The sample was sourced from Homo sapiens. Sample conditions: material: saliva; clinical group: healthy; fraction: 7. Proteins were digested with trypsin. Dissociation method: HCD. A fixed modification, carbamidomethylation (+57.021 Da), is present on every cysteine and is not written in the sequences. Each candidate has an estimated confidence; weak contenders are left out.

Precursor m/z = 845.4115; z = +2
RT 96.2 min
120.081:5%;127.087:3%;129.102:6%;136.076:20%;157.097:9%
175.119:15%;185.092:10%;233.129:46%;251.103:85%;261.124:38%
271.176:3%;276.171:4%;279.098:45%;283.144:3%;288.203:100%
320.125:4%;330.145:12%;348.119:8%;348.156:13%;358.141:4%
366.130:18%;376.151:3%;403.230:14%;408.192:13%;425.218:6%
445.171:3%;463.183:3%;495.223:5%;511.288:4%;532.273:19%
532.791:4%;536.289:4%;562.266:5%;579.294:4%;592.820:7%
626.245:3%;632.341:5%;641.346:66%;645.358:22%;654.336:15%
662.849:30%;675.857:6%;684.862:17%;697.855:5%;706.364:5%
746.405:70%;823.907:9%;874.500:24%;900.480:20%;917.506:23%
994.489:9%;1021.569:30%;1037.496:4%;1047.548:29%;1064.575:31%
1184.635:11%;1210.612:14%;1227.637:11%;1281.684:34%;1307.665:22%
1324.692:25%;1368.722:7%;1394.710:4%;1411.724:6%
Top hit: DYSPYFK[+43.0058]TIEDLR (prob. 0.99)
Mods: carbamylation on K7 | Calculated monoisotopic mass: 1688.8046 Da | Share of listed intensity explained: 75% | Bond coverage: 11 of 12 | Stretches of unproven order: D1-Y2
Fragment annotation:
120.081:5% "immonium F";127.087:3% "?";129.102:6% "?";136.076:20% "immonium Y";157.097:9% "int(SP-CO)"
175.119:15% "y1";185.092:10% "int(SP)";233.129:46% "int(PY-CO)";251.103:85% "a2";261.124:38% "int(PY)"
271.176:3% "y2-NH3";276.171:4% "?";279.098:45% "b2";283.144:3% "?";288.203:100% "y2"
320.125:4% "?";330.145:12% "int(YSP-H2O)";348.119:8% "b3-H2O";348.156:13% "int(YSP)";358.141:4% "?"
366.130:18% "b3";376.151:3% "?";403.230:14% "y3";408.192:13% "int(PYF)";425.218:6% "?"
445.171:3% "b4-H2O";463.183:3% "b4";495.223:5% "int(SPYF)";511.288:4% "?";532.273:19% "y4"
532.791:4% "y8^2";536.289:4% "?";562.266:5% "?";579.294:4% "int(PYFK[+43.0058])";592.820:7% "?"
626.245:3% "b5";632.341:5% "?";641.346:66% "?";645.358:22% "y5";654.336:15% "y10-NH3^2"
662.849:30% "y10^2";675.857:6% "?";684.862:17% "?";697.855:5% "y11-NH3^2";706.364:5% "y11^2"
746.405:70% "y6";823.907:9% "?";874.500:24% "?";900.480:20% "y7-NH3";917.506:23% "y7"
994.489:9% "?";1021.569:30% "?";1037.496:4% "?";1047.548:29% "y8-NH3";1064.575:31% "y8"
1184.635:11% "?";1210.612:14% "y9-NH3";1227.637:11% "y9";1281.684:34% "?";1307.665:22% "y10-NH3"
1324.692:25% "y10";1368.722:7% "?";1394.710:4% "?";1411.724:6% "y11"